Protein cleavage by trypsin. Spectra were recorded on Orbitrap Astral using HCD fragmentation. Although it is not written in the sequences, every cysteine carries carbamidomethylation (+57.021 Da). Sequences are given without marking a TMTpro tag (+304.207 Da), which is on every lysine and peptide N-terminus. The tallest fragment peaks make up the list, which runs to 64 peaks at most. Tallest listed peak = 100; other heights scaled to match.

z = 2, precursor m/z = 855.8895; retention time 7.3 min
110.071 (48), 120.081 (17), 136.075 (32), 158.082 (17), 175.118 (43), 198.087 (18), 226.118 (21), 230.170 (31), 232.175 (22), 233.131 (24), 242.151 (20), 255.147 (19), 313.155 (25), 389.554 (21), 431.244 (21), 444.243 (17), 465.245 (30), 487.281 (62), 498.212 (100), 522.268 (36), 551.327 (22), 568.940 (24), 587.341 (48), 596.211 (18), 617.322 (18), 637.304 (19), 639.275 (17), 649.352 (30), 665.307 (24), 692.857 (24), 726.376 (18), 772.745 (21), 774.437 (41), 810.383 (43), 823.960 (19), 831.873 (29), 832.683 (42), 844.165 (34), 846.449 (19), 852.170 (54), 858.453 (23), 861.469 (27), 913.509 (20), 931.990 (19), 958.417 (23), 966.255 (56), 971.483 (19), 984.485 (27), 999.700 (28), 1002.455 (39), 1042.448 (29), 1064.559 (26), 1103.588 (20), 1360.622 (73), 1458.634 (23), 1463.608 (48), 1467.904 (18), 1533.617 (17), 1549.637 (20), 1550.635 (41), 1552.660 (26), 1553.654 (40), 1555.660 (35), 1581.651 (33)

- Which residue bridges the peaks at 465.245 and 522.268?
  A gap of 57.023 fits glycine (G), residue mass 57.021.

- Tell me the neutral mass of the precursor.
  A neutral mass of 1709.764 Da follows from (m/z − 1.00728) × 2.

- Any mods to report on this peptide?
  No, none.

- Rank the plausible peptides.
  CGFGVCLDCYR
Conf.: almost certain

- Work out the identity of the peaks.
  y3: 498.212
y1: 175.118
b2: 522.268
imm. Y: 136.075
b1: 465.245
y8: 1042.448
y4-NH3: 596.211
imm. F: 120.081

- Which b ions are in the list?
  b1 and b2.

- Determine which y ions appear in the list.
  y1, y3 and y8.